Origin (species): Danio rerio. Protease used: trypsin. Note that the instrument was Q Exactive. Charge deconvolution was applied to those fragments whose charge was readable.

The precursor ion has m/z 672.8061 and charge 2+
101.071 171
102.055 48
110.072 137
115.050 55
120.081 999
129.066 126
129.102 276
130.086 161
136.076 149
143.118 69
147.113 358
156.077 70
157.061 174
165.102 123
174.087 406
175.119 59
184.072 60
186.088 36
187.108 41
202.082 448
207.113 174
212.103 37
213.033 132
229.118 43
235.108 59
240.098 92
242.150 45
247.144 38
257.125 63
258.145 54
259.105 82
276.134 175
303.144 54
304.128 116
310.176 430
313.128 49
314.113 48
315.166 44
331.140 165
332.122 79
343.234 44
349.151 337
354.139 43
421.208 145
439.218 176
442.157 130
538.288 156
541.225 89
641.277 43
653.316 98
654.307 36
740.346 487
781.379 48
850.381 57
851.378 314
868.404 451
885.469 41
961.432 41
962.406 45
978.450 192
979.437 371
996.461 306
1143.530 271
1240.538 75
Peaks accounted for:
120.081  F immonium
740.346  y6
868.404  y7
202.082  b2
310.176  y2
174.087  a2
979.437  y8-NH3
147.113  y1
349.151  b3
851.378  y7-NH3
996.461  y8
129.102  y1-H2O
1143.530  y9
978.450  y8-H2O
439.218  y3
276.134  internal-FQ
207.113  internal-SF-CO
101.071  Q immonium
331.140  b3-H2O
130.086  y1-NH3
538.288  y4
136.076  Y immonium
421.208  y3-H2O
653.316  y5
332.122  b3-NH3
257.125  internal-QQ
184.072  b2-H2O
235.108  internal-SF
102.055  E immonium
229.118  internal-VE
Potential peptides:
- NSFQQSDVEYK, probability 0.99
Modifications: none
Formula: C58H85N15O22
Theoretical neutral mass: 1343.5994 Da
Source protein: Nebulin isoform X1 (neb, A0AC58GGB3)